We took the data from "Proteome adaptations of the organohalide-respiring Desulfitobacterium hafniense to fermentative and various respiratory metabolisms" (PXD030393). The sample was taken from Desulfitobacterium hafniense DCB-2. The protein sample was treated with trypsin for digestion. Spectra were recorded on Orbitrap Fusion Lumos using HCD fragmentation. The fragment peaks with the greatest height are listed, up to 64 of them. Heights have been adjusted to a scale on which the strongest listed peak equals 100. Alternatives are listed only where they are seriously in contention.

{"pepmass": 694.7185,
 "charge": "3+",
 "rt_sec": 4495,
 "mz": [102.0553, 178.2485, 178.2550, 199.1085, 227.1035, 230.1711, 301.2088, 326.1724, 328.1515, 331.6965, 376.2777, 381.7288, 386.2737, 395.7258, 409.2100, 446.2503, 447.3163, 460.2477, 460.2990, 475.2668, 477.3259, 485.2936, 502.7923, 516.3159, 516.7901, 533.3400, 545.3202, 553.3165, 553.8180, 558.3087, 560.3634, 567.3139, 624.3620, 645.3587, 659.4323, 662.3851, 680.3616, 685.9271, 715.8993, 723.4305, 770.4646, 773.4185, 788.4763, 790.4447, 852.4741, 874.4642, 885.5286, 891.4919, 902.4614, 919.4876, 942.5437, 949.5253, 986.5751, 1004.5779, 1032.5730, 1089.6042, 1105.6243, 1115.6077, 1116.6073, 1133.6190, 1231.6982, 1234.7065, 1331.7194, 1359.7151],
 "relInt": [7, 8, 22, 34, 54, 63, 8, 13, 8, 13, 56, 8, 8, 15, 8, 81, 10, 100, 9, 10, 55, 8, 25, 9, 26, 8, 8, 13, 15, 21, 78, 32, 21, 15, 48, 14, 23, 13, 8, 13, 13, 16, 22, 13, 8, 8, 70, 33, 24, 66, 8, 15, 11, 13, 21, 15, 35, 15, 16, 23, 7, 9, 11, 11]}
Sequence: [+229.1629]-RFEQEITPEVM[+15.9949]TK[+229.1629], 99%
PTMs: a TMT 6/10/11-plex tag on the N-terminus, oxidation on M11 and a TMT 6/10/11-plex tag on K13; Calculated monoisotopic mass: 2081.1233 Da; Explained intensity: 80%; Cleavages seen: 12 of 12; Observed mass: 2081.134 Da
Marked peaks:
376.2777	y1
477.3259	y2
624.3620	y3
723.4305	y4
852.4741	y5
949.5253	y6
475.2668	y6^2+
386.2737	b1
533.3400	b2
662.3851	b3
331.6965	b3^2+
790.4447	b4
395.7258	b4^2+
919.4876	b5
460.2477	b5^2+
1032.5730	b6
516.7901	b6^2+
1133.6190	b7
567.3139	b7^2+
1359.7151	b9
680.3616	b9^2+
460.2990	y2-NH3
560.3634	y3-CH4SO
659.4323	y4-CH4SO
788.4763	y5-CH4SO
885.5286	y6-CH4SO
986.5751	y7-CH4SO
516.3159	b2-NH3
645.3587	b3-NH3
773.4185	b4-NH3
902.4614	b5-NH3
1115.6077	b7-H2O
558.3087	b7-H2O^2+
891.4919	a5
1004.5779	a6
1105.6243	a7
1331.7194	a9
199.1085	int(TP)
227.1035	int(PE)
326.1724	int(PEV)
328.1515	int(TPE)
102.0553	immonium E
230.1711	tag ion
1116.6073	b7-H2O iso1